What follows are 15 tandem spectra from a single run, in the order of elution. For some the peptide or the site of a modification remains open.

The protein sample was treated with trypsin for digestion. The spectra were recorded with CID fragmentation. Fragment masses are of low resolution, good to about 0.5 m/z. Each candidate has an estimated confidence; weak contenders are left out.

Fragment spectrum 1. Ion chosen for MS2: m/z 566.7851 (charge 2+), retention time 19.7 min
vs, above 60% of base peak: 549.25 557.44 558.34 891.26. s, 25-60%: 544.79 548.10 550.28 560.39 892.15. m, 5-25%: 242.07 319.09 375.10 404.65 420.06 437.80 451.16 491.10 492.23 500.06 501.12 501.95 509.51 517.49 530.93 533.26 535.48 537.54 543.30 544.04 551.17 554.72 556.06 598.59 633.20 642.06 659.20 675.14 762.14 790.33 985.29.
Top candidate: LQQ[Deamidated]EAAATGSR (98%)
Matched intensity: 34%
Bonds covered: 6 of 10
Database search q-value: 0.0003
What each peak is:
  242.07 b2
  319.09 y3
  420.06 y4
  491.10 y5
  500.06 b4
  557.44 prec-H2O²⁺
  633.20 y7
  642.06 b6
  762.14 y8
  891.26 y9
  892.15 y9 isotope

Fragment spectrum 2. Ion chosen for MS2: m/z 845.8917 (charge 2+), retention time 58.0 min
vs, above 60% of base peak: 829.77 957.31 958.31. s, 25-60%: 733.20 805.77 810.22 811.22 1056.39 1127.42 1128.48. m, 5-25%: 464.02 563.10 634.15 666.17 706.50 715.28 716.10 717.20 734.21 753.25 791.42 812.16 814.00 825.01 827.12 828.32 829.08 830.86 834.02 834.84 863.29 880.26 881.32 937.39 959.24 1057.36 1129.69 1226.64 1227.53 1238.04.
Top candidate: YDGQVAVFGSDFQEK as its M+1 isotope (90%)
Matched intensity: 65%
Bonds covered: 8 of 14
What each peak is:
  464.02 b4
  563.10 b5
  634.15 b6
  666.17 y5
  706.50 y13²⁺
  715.28 b7-H2O
  733.20 b7
  734.21 b7 isotope
  753.25 y6
  810.22 y7
  811.22 y7 isotope
  863.29 b8-NH3
  880.26 b8
  881.32 b8 isotope
  937.39 b9
  957.31 y8
  958.31 y8 isotope
  1056.39 y9
  1057.36 y9 isotope
  1127.42 y10
  1128.48 y10 isotope

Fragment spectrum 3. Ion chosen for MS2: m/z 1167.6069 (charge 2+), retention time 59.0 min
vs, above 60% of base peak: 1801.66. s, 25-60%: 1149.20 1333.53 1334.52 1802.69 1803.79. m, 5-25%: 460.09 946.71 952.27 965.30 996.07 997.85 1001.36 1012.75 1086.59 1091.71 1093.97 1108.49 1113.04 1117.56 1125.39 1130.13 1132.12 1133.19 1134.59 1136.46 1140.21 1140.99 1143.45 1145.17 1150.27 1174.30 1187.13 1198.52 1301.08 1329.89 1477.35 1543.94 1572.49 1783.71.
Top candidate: YAGLKPEELPTCESLKDTIAR (60%); or something unlisted (40%)
What each peak is:
  460.09 y4
  1001.36 b9
  1117.56 y10-H2O
  1333.53 y12
  1801.66 y16
  1802.69 y16 isotope

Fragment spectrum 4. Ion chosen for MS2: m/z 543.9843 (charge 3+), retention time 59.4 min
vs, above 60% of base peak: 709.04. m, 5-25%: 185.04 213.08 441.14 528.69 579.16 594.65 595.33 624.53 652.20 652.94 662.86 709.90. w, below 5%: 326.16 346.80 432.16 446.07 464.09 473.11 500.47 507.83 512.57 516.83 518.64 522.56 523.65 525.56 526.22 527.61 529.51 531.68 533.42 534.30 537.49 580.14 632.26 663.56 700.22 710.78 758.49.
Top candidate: LVIN[Deamidated]GKPITIFQER as its M+1 isotope (85%); or something unlisted (15%)
Matched intensity: 52%
Bonds covered: 6 of 13
What each peak is:
  185.04 a2
  213.08 b2
  326.16 b3
  432.16 y3
  441.14 b4
  579.16 y4
  595.33 y10²⁺
  652.20 y11²⁺
  709.04 y12²⁺
  758.49 y13²⁺

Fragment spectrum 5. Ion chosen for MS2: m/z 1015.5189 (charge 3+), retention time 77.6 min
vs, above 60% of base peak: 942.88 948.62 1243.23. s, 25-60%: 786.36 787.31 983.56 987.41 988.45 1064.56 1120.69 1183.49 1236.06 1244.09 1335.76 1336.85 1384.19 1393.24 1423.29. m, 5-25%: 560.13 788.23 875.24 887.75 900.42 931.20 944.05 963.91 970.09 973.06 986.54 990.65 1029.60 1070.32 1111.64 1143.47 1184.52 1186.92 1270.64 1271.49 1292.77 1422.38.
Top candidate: TVPPAVTGVTFLSGGQSEEEASINLNAIN[Deamidated]K (55%); or TVPPAVTGVTFLSGGQSEEEASINLN[Deamidated]AINK (20%); or TVPPAVTGVTFLSGGQSEEEASINLNAINK as its M+1 isotope (5%); or something unlisted (20%)
What each peak is (top candidate):
  560.13 y5
  787.31 y7
  788.23 y7 isotope
  887.75 y17²⁺
  900.42 y8
  931.20 y18²⁺
  987.41 y9
  1029.60 b21²⁺
  1120.69 b23-H2O²⁺
  1183.49 b12
  1184.52 b12 isotope
  1186.92 b24²⁺
  1243.23 b25²⁺
  1270.64 b13
  1335.76 b27²⁺

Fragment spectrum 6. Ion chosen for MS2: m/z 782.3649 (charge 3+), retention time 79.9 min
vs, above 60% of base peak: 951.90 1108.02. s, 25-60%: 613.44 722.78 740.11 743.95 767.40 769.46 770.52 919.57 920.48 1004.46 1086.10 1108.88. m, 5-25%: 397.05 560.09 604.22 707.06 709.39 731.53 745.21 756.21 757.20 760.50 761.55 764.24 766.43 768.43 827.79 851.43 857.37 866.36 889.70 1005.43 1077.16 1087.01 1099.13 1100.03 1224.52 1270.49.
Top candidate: EFKDEDWNMGNIVYTLTNR (80%); or something unlisted (20%)
What each peak is:
  604.22 y5
  731.53 b12-H2O²⁺
  740.11 b12²⁺
  764.24 b6
  767.40 y6
  768.43 y6 isotope
  866.36 y7
  1077.16 b18-H2O²⁺
  1086.10 b18²⁺

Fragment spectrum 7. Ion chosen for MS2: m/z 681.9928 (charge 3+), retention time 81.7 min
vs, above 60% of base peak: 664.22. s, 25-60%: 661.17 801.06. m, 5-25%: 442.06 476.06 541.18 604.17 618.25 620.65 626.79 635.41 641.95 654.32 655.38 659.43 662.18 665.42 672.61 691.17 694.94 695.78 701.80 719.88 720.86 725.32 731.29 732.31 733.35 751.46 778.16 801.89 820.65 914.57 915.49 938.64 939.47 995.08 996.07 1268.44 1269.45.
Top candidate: DVGGIVLANACGPCIGQWDR (90%)
Matched intensity: 23%
Bonds covered: 7 of 19
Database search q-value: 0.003
What each peak is:
  442.06 b5
  476.06 y3
  541.18 b6
  604.17 y4
  626.79 b14-H2O²⁺
  654.32 b7
  655.38 b7 isotope
  661.17 y5
  662.18 y5 isotope
  725.32 b8

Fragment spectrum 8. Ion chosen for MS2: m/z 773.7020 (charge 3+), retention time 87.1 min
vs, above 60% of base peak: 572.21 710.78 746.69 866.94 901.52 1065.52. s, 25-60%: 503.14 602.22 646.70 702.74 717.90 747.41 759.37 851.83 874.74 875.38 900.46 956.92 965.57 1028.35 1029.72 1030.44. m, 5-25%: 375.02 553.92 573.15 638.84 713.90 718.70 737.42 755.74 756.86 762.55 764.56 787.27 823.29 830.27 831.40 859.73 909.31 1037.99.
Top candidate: not identified

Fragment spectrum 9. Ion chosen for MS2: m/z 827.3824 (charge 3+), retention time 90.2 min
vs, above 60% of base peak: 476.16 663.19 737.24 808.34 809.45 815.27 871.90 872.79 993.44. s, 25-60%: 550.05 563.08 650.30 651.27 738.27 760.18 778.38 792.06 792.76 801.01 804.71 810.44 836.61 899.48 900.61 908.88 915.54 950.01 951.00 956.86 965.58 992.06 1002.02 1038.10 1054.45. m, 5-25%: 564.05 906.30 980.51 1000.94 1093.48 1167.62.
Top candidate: FDVEFVDEGSTSMDLFEAWKK (40%); or something unlisted (60%)
What each peak is:
  563.08 b10²⁺
  737.24 b6
  738.27 b6 isotope
  778.38 y20³⁺
  808.34 y6
  815.27 y14²⁺
  1167.62 y9 or b20²⁺

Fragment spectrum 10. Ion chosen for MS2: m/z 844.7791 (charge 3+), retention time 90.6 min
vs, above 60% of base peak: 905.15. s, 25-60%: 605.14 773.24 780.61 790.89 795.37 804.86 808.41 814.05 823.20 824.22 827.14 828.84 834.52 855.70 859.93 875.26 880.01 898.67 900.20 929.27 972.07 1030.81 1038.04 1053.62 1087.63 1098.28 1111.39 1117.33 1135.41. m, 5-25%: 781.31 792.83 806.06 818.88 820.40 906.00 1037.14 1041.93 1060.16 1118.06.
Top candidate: AGNQSMIALTTDLQATKHGFSVLK as its M+1 isotope (45%); or something unlisted (55%)
What each peak is:
  773.24 y14²⁺ or b8
  823.20 y15²⁺
  880.01 y16²⁺
  972.07 y18²⁺
  1038.04 y19²⁺
  1087.63 y10

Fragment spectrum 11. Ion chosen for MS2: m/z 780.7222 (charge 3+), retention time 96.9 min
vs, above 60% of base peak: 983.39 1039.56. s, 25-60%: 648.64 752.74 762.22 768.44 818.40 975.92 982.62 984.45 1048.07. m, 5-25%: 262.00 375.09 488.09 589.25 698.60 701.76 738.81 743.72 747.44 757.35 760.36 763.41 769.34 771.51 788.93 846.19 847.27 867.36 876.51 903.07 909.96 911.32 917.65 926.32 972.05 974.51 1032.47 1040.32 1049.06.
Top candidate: EVAAFAQFGSDLDAATQQ[Deamidated]LLSR as its M+1 isotope (65%); or something unlisted (35%)
What each peak is:
  262.00 y2
  375.09 y3
  488.09 y4
  589.25 b6
  747.44 b15²⁺
  788.93 b16-H2O²⁺
  911.32 y17²⁺
  917.65 y8 or b18-H2O²⁺
  926.32 b18²⁺
  983.39 b19²⁺
  1039.56 b20²⁺

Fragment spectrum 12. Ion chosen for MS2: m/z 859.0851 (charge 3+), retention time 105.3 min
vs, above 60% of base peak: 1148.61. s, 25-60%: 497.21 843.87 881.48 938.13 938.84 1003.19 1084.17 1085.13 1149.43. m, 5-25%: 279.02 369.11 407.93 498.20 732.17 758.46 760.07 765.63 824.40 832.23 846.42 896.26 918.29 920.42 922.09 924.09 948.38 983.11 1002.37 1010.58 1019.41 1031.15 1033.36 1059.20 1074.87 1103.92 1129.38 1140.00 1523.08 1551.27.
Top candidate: no peptide assigned

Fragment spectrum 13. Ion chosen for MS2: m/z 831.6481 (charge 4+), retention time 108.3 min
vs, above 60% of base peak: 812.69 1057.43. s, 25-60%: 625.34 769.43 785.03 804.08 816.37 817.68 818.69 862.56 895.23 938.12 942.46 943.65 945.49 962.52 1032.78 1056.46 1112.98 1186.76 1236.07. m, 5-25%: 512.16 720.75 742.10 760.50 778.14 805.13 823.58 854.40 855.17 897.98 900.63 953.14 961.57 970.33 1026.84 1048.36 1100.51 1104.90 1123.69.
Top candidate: VEIVAINDPFIDLNYMVYMFQYDSTHGK as its M+1 isotope (45%); or VEIVAIN[Deamidated]DPFIDLNYMVYMFQYDSTHGK (35%); or something unlisted (20%)
What each peak is (top candidate):
  512.16 b5 or y5-NH3
  625.34 b6
  804.08 y13²⁺
  854.40 b8
  938.12 y23³⁺
  942.46 y15²⁺
  961.57 y24³⁺
  1056.46 y17²⁺
  1112.98 y18²⁺
  1186.76 y19²⁺

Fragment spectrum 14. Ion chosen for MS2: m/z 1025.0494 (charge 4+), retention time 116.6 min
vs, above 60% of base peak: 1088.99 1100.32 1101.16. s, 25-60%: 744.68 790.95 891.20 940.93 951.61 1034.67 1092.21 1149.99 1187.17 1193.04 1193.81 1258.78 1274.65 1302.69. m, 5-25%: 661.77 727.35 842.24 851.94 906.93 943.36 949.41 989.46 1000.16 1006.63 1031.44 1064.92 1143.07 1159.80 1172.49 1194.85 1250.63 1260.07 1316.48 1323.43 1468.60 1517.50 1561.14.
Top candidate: QFAPIHAEAPEFIEMSVEQEILVTGIKVVDLLAPYAK as its M+1 isotope (90%)
Matched intensity: 30%
Bonds covered: 8 of 36
What each peak is:
  744.68 y14²⁺
  790.95 b14²⁺
  949.41 b17²⁺
  989.46 y9
  1100.32 y20²⁺
  1149.99 y21²⁺
  1193.04 y22²⁺
  1258.78 y23²⁺
  1274.65 y35³⁺
  1323.43 y24²⁺

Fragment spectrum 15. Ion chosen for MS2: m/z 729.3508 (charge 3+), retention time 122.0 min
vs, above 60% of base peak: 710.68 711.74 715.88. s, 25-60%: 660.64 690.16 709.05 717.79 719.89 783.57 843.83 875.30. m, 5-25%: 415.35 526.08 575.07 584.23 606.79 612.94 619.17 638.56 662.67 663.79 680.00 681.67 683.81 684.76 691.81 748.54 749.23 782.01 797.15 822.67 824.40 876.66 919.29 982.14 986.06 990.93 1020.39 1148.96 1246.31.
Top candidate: NDLQLQVQAEADGLADAEER as its M+1 isotope (55%); or something unlisted (45%)
What each peak is:
  584.23 b5
  619.17 y5
  690.16 y6
  691.81 b13²⁺
  748.54 b14²⁺
  783.57 b15²⁺
  1246.31 y12